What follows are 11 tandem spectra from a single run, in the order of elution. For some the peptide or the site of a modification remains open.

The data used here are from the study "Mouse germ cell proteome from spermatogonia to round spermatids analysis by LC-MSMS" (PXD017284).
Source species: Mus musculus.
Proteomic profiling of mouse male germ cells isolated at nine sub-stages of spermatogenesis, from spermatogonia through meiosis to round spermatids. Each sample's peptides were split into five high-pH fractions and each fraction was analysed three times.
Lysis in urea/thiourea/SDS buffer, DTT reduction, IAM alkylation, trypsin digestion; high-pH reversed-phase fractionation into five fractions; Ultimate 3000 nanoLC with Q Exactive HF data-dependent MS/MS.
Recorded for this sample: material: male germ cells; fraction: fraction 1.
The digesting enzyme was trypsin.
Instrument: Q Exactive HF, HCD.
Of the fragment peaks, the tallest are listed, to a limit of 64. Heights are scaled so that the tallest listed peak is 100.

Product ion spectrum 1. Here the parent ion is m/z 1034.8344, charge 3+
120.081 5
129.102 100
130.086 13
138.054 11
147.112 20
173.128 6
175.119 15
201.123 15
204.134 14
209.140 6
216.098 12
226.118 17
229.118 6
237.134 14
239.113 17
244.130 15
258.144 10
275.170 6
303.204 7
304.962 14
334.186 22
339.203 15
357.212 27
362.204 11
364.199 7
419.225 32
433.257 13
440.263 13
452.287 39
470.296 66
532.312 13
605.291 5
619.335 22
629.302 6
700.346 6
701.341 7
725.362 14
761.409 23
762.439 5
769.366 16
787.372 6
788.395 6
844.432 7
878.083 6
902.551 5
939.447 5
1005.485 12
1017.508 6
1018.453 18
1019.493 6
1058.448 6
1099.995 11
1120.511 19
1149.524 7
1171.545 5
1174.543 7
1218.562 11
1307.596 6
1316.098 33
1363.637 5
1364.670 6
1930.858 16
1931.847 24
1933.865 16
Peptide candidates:
1) LDKLPVHVYEVDEEADKDEDAASLGSQK as its M+2 isotope - 99%
Elemental formula: C133H210N34O51; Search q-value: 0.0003; Measured neutral mass: 3101.481 Da (M+2 peak)
Peak labels:
| m/z | ion |
|---|---|
| 129.102 | y(1)-18 |
| 130.086 | y(1)-17 |
| 147.112 | y(1) |
| 201.123 | a(2) |
| 209.140 | VH-28 internal |
| 216.098 | SQ internal |
| 229.118 | b(2) |
| 237.134 | VH internal |
| 244.130 | DK internal |
| 258.144 | y(2)-17 |
| 275.170 | y(2) |
| 334.186 | PVH internal |
| 339.203 | b(3)-18 |
| 357.212 | b(3) |
| 362.204 | y(3) |
| 419.225 | y(4) |
| 433.257 | PVHV internal |
| 452.287 | b(4)-18 |
| 470.296 | b(4) |
| 532.312 | y(5) |
| 619.335 | y(6) |
| 725.362 | PVHVYE internal |
| 761.409 | y(8) |
| 902.551 | b(8) |
| 1005.485 | y(10) |
| 1018.453 | y(19)^2 |
| 1099.995 | y(20)^2 |
| 1120.511 | y(11) |
| 1149.524 | y(21)^2 |
| 1307.596 | y(24)-17^2 |
| 1316.098 | y(24)^2 |
| 1363.637 | y(13) |

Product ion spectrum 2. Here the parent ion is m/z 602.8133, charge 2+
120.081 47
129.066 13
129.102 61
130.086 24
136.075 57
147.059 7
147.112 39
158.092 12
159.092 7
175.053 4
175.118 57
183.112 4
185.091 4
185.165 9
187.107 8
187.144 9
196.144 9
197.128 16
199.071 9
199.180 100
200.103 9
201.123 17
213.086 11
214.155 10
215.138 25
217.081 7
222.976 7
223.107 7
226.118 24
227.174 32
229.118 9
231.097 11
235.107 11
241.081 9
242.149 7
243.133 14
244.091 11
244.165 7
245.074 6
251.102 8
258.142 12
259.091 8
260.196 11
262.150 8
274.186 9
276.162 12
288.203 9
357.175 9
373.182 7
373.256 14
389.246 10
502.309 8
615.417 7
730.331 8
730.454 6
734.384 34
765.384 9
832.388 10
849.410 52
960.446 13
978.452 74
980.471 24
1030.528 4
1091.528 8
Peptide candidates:
1) LLEN[Deamidated]MTEVVR - 99%
Elemental formula: C51H89N13O18S; Mass error: -4.0 ppm; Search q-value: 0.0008; Measured neutral mass: 1203.612 Da
Peak labels:
| m/z | ion |
|---|---|
| 158.092 | y(1)-17 |
| 175.118 | y(1) |
| 199.180 | a(2) |
| 227.174 | b(2) |
| 274.186 | y(2) |
| 373.256 | y(3) |
| 734.384 | y(6) |
| 849.410 | y(7) |
| 960.446 | y(8)-18 |
| 978.452 | y(8) |
| 1091.528 | y(9) |

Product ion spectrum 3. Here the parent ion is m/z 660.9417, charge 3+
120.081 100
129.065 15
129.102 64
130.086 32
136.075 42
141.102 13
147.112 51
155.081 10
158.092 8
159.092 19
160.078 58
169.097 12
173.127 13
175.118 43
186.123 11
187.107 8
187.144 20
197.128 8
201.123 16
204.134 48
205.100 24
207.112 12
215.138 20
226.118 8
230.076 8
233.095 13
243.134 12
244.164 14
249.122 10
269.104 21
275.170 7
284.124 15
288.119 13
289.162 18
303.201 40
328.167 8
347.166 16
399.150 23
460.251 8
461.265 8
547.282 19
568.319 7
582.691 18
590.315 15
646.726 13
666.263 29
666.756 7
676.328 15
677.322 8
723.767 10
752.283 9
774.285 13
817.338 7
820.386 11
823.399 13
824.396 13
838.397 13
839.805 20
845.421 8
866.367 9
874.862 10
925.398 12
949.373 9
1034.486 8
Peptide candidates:
1) MTDSFTEQADQVTADVGK plus a calcium ion in place of two protons (+37.947 Da), site not determined - 40%
Measured neutral mass: 1979.803 Da
Peak labels:
| m/z | ion |
|---|---|
| 120.081 | immonium F |
| 129.102 | y(1)-18 |
| 130.086 | y(1)-17 |
| 147.112 | y(1) |
| 186.123 | y(2)-18 |
| 187.107 | y(2)-17 |
| 204.134 | y(2) |
| 205.100 | a(2) |
| 233.095 | b(2) |
| 288.119 | TAD internal |
| 303.201 | y(3) |
| 590.315 | y(6) |
| 874.862 | y(16)^2 |

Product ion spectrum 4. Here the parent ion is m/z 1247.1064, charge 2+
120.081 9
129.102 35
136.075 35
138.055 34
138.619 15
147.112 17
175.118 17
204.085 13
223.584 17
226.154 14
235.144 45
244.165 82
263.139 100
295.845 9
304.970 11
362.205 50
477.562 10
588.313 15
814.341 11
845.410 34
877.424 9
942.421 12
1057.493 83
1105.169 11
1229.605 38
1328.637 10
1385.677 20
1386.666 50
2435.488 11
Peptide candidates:
1) YVVLGSEETQGGTLPDAGEAC[Carbamidomethyl]LPK as its M+2 isotope - 90%
Elemental formula: C107H171N27O39S; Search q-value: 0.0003; Measured neutral mass: 2492.198 Da (M+2 peak)
Peak labels:
| m/z | ion |
|---|---|
| 129.102 | y(1)-18 |
| 136.075 | immonium Y |
| 147.112 | y(1) |
| 226.154 | y(2)-18 |
| 235.144 | a(2) |
| 244.165 | y(2) |
| 263.139 | b(2) |
| 362.205 | b(3) |
| 588.313 | y(5) |
| 845.410 | y(8) |
| 877.424 | b(8) |
| 942.421 | y(9)-18 |
| 1057.493 | y(10) |
| 1328.637 | y(13) |
| 1385.677 | y(14) |

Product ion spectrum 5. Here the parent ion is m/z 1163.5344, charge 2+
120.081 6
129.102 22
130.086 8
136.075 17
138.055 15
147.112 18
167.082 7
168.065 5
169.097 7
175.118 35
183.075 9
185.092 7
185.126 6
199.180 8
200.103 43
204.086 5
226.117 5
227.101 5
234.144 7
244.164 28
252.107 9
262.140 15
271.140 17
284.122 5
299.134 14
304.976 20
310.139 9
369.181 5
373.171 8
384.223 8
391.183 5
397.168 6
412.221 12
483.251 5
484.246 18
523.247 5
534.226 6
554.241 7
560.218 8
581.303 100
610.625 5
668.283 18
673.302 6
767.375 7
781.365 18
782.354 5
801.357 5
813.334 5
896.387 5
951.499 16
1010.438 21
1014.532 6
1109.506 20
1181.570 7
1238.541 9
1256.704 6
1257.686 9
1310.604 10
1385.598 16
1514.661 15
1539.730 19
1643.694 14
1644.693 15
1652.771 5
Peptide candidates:
1) AQAPSNLEEFEVNDLNYEDK as its M+1 isotope - 85%
Elemental formula: C100H149N25O39; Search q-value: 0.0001; Measured neutral mass: 2325.054 Da (M+1 peak)
Peak labels:
| m/z | ion |
|---|---|
| 120.081 | immonium F |
| 129.102 | y(1)-18 |
| 130.086 | y(1)-17 |
| 136.075 | immonium Y |
| 147.112 | y(1) |
| 183.075 | b(2)-17 |
| 200.103 | b(2) |
| 262.140 | y(2) |
| 271.140 | b(3) |
| 299.134 | PSN internal |
| 373.171 | y(3)-18 |
| 391.183 | y(3) |
| 554.241 | y(4) |
| 668.283 | y(5) |
| 781.365 | y(6) |
| 896.387 | y(7) |
| 1010.438 | y(8) |
| 1109.506 | y(9) |
| 1238.541 | y(10) |
| 1385.598 | y(11) |
| 1514.661 | y(12) |
| 1643.694 | y(13) |
| 1644.693 | y(13) 13C |

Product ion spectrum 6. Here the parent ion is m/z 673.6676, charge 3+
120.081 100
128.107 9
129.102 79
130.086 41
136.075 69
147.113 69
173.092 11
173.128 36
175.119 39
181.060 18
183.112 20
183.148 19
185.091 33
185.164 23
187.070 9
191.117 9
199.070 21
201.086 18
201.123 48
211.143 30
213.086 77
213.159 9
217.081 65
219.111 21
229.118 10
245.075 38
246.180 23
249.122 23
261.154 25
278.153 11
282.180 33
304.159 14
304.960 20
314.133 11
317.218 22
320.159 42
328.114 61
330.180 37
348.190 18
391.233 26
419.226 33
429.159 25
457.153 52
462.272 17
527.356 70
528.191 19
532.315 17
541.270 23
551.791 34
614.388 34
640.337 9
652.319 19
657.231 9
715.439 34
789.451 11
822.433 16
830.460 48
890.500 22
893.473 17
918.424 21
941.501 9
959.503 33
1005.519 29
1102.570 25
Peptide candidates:
1) VTFALPDDEAEDTSPLAVK as its M+1 isotope - 99%
Elemental formula: C89H140N20O33; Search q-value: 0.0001; Measured neutral mass: 2017.981 Da (M+1 peak)
Peak labels:
| m/z | ion |
|---|---|
| 120.081 | immonium F |
| 129.102 | y(1)-18 |
| 130.086 | y(1)-17 |
| 147.113 | y(1) |
| 173.128 | a(2) |
| 183.112 | b(2)-18 |
| 201.123 | b(2) |
| 246.180 | y(2) |
| 282.180 | ALP internal |
| 317.218 | y(3) |
| 320.159 | TFA internal |
| 328.114 | PDD internal |
| 330.180 | b(3)-18 |
| 348.190 | b(3) |
| 391.233 | a(4) |
| 419.226 | b(4) |
| 457.153 | PDDE internal |
| 527.356 | y(5) |
| 528.191 | PDDEA internal |
| 532.315 | b(5) |
| 614.388 | y(6) |
| 657.231 | PDDEAE internal |
| 715.439 | y(7) |
| 830.460 | y(8) |
| 941.501 | y(9)-18 |
| 959.503 | y(9) |

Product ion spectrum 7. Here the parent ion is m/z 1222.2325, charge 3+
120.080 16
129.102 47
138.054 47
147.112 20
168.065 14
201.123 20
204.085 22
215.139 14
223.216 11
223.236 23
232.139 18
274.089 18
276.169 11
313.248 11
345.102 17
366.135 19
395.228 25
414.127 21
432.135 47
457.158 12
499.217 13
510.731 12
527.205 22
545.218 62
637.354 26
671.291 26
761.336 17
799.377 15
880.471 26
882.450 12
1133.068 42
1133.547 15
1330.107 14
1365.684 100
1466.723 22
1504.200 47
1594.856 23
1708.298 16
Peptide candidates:
1) LSGDGDISN[Deamidated]FETYPESELDKTPSVSDKDLETFK - 75%
2) LSGDGDISNFETYPESELDKTPSVSDKDLETFK as its M+1 isotope - 15%
The extra dalton could be deamidation or an isotope peak.
Measured neutral mass: 3663.676 Da
Peak labels (top candidate):
| m/z | ion |
|---|---|
| 120.080 | immonium F |
| 129.102 | y(1)-18 |
| 147.112 | y(1) |
| 201.123 | b(2) |
| 276.169 | y(2)-18 |
| 345.102 | GDGD internal |
| 395.228 | y(3) |
| 527.205 | b(6)-18 |
| 545.218 | b(6) |
| 637.354 | y(5) |
| 671.291 | PESELD internal |
| 880.471 | y(7) |
| 1133.068 | y(20)^2 |
| 1365.684 | y(12) |
| 1466.723 | y(13) |
| 1504.200 | y(26)^2 |

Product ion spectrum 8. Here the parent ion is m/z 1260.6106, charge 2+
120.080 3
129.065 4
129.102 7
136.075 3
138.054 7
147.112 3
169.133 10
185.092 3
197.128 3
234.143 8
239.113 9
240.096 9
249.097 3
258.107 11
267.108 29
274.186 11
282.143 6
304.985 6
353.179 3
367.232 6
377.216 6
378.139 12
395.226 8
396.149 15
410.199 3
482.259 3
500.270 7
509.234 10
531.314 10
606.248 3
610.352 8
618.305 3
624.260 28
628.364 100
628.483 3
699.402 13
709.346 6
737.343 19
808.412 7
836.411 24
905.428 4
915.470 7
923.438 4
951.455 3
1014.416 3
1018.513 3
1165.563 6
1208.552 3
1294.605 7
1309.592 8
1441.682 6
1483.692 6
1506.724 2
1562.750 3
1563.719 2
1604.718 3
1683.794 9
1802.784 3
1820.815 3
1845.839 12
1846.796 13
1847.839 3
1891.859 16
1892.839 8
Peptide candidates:
1) HEEIDLVSLEEFYSEAPPSISK as its M+1 isotope - 99%
Elemental formula: C113H171N25O40; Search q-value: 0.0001; Measured neutral mass: 2519.207 Da (M+1 peak)
Peak labels:
| m/z | ion |
|---|---|
| 120.080 | immonium F |
| 129.102 | y(1)-18 |
| 136.075 | immonium Y |
| 147.112 | y(1) |
| 185.092 | PS internal |
| 234.143 | y(2) |
| 239.113 | a(2) |
| 249.097 | b(2)-18 |
| 267.108 | b(2) |
| 282.143 | PPS internal |
| 353.179 | APPS internal |
| 378.139 | b(3)-18 |
| 395.226 | PPSI internal |
| 396.149 | b(3) |
| 482.259 | PPSIS internal |
| 509.234 | b(4) |
| 531.314 | y(5) |
| 606.248 | b(5)-18 |
| 610.352 | y(6)-18 |
| 624.260 | b(5) |
| 628.364 | y(6) |
| 699.402 | y(7) |
| 709.346 | a(6) |
| 737.343 | b(6) |
| 808.412 | a(7) |
| 836.411 | b(7) |
| 905.428 | b(8)-18 |
| 915.470 | y(9) |
| 923.438 | b(8) |
| 1018.513 | b(9)-18 |
| 1165.563 | b(10) |
| 1294.605 | b(11) |
| 1441.682 | b(12) |
| 1483.692 | y(13) |
| 1683.794 | y(15) |
| 1802.784 | b(15)-18 |
| 1820.815 | b(15) |
| 1891.859 | b(16) |

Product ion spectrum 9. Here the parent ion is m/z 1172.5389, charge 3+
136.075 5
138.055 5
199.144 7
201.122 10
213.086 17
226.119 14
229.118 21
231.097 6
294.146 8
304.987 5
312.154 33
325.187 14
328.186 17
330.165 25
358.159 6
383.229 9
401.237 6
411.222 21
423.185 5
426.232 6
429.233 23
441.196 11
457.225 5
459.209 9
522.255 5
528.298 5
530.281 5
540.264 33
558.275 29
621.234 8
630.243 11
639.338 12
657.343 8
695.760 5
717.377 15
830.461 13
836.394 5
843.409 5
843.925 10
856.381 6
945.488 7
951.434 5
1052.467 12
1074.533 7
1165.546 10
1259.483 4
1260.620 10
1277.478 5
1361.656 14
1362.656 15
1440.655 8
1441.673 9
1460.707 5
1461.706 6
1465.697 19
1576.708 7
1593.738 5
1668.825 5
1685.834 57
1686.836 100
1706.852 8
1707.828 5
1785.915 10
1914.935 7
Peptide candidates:
1) EQDHASDEYTTMLSSILQGGSVITDEDETSKK as its M+1 isotope - 90%
Elemental formula: C145H232N38O61S; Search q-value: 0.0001; Measured neutral mass: 3514.595 Da (M+1 peak)
Peak labels:
| m/z | ion |
|---|---|
| 136.075 | immonium Y |
| 630.243 | b(11)-18^2 |
| 695.760 | b(12)-18^2 |
| 836.394 | y(7) |
| 951.434 | y(8) |
| 1052.467 | y(9) |
| 1165.546 | y(10) |
| 1259.483 | b(11)-18 |
| 1277.478 | b(11) |
| 1465.697 | y(14) |
| 1576.708 | y(15)-17 |
| 1593.738 | y(15) |
| 1706.852 | y(16) |

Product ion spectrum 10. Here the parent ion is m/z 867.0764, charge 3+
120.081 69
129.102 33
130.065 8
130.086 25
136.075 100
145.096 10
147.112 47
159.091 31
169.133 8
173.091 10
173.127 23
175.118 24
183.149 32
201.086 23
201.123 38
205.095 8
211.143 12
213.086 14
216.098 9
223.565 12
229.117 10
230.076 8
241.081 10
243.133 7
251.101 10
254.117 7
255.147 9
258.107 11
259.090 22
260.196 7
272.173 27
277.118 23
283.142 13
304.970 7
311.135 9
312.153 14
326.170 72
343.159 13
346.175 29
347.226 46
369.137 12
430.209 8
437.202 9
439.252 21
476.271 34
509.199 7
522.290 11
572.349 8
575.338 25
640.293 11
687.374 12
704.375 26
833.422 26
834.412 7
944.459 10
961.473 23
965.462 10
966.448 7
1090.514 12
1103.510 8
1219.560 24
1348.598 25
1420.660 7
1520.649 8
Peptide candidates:
1) LSYFEPIDITAEEEQEEVESLK as its M+1 isotope - 99%
Elemental formula: C115H176N24O44; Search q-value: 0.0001; Measured neutral mass: 2598.207 Da (M+1 peak)
Peak labels:
| m/z | ion |
|---|---|
| 120.081 | immonium F |
| 129.102 | y(1)-18 |
| 130.086 | y(1)-17 |
| 136.075 | immonium Y |
| 145.096 | TA-28 internal |
| 147.112 | y(1) |
| 173.091 | TA internal |
| 173.127 | a(2) |
| 183.149 | PI-28 internal |
| 201.086 | AE internal |
| 201.123 | b(2) |
| 211.143 | PI internal |
| 229.117 | ID internal |
| 241.081 | EE-18 internal |
| 251.101 | SY internal |
| 258.107 | EQ internal |
| 259.090 | EE internal |
| 260.196 | y(2) |
| 277.118 | FE internal |
| 283.142 | YF-28 internal |
| 311.135 | YF internal |
| 326.170 | PID internal |
| 346.175 | b(3)-18 |
| 347.226 | y(3) |
| 439.252 | PIDI internal |
| 476.271 | y(4) |
| 575.338 | y(5) |
| 640.293 | b(5) |
| 704.375 | y(6) |
| 833.422 | y(7) |
| 944.459 | y(8)-17 |
| 961.473 | y(8) |
| 965.462 | b(8) |
| 1090.514 | y(9) |
| 1219.560 | y(10) |
| 1348.598 | y(11) |

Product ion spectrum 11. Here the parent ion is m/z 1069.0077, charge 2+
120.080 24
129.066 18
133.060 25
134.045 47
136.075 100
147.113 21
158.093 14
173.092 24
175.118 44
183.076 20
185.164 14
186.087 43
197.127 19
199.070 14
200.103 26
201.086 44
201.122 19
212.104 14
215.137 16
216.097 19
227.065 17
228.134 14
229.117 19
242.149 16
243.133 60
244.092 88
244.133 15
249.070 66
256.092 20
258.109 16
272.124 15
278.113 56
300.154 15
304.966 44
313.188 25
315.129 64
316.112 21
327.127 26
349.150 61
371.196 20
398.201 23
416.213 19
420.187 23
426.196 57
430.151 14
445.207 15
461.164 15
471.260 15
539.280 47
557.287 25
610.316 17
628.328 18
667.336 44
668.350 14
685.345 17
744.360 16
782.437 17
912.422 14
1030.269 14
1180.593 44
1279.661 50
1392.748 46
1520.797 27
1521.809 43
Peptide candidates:
1) EAGSVIAGIEVAQLAYNAEDD as its M+2 isotope - 85%
Elemental formula: C91H143N23O36; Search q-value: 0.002; Measured neutral mass: 2136.001 Da (M+2 peak)
Peak labels:
| m/z | ion |
|---|---|
| 134.045 | y(1) |
| 136.075 | immonium Y |
| 173.092 | a(2) |
| 183.076 | b(2)-18 |
| 201.086 | b(2) |
| 216.097 | AGS internal |
| 242.149 | IAG internal |
| 249.070 | y(2) |
| 258.109 | b(3) |
| 300.154 | GIE internal |
| 313.188 | AQL internal |
| 315.129 | NAE internal |
| 316.112 | AED internal |
| 327.127 | b(4)-18 |
| 349.150 | AYN internal |
| 420.187 | AYNA internal |
| 426.196 | b(5)-18 |
| 539.280 | b(6)-18 |
| 557.287 | b(6) |
| 610.316 | b(7)-18 |
| 628.328 | b(7) |
| 667.336 | b(8)-18 |
| 685.345 | b(8) |
| 1392.748 | b(15)-17 |